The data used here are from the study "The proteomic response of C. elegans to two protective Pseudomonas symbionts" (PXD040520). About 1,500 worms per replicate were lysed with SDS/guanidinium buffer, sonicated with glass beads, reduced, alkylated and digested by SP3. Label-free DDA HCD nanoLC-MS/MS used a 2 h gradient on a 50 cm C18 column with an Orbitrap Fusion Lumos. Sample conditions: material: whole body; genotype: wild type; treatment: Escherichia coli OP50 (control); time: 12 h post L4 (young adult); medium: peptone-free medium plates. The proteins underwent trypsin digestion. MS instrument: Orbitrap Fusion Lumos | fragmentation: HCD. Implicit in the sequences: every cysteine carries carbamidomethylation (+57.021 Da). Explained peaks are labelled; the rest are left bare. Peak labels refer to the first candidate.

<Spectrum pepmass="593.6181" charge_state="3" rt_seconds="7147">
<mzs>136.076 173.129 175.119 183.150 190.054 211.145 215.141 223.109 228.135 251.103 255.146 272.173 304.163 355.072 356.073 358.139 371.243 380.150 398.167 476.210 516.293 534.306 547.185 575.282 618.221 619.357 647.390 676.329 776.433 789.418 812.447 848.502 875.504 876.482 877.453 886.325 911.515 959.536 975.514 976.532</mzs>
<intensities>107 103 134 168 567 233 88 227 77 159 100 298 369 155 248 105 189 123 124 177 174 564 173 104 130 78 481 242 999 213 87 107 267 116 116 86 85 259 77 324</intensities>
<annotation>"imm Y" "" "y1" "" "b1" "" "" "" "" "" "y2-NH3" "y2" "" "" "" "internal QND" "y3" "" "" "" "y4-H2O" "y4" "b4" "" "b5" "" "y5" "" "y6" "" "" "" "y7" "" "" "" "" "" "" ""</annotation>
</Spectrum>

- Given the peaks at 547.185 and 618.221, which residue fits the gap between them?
  They sit 71.036 apart, and that matches alanine (A) (residue mass 71.037).

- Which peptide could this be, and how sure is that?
  [Acetyl]-M[Oxidation]QNDAGQTVELYVPR
Match probability: 99%